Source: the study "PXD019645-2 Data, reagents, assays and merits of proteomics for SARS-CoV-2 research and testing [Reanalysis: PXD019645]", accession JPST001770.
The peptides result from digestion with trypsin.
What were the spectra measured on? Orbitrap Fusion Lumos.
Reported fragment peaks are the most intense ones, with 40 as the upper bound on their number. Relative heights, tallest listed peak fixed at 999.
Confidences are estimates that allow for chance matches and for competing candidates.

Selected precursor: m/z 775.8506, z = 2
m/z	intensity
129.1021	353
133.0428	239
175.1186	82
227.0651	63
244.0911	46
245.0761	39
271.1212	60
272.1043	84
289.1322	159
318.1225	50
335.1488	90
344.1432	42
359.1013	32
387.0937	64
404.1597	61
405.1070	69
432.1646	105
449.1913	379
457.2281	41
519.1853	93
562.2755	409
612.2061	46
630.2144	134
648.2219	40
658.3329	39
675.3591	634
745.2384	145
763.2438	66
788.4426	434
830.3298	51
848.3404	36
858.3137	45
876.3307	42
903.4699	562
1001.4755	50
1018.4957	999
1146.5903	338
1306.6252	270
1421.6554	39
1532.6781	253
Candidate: EDC[+57.0215]KDDILINC[+57.0215]R
Match confidence: 99%
PTMs: carbamidomethylation on C3 and carbamidomethylation on C11
Formula: C61H103N19O24S2
Precursor error: +0.1 ppm
Matched intensity: 85%
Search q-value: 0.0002
Marked peaks: 133.0428 -> immonium C(cam), 175.1186 -> y1, 227.0651 -> b2-H2O, 245.0761 -> b2, 289.1322 -> int(C[+57.0215]K), 318.1225 -> y2-NH3, 335.1488 -> y2, 344.1432 -> int(DDI), 387.0937 -> b3-H2O, 404.1597 -> int(DC[+57.0215]K), 405.1070 -> b3, 432.1646 -> y3-NH3, 449.1913 -> y3, 457.2281 -> int(DDIL), 519.1853 -> int(DC[+57.0215]KD), 562.2755 -> y4, 630.2144 -> b5-H2O, 648.2219 -> b5, 658.3329 -> y5-NH3, 675.3591 -> y5, 745.2384 -> b6-H2O, 788.4426 -> y6, 848.3404 -> a7, 876.3307 -> b7, 903.4699 -> y7, 1001.4755 -> y8-NH3, 1018.4957 -> y8, 1146.5903 -> y9, 1306.6252 -> y10, 1421.6554 -> y11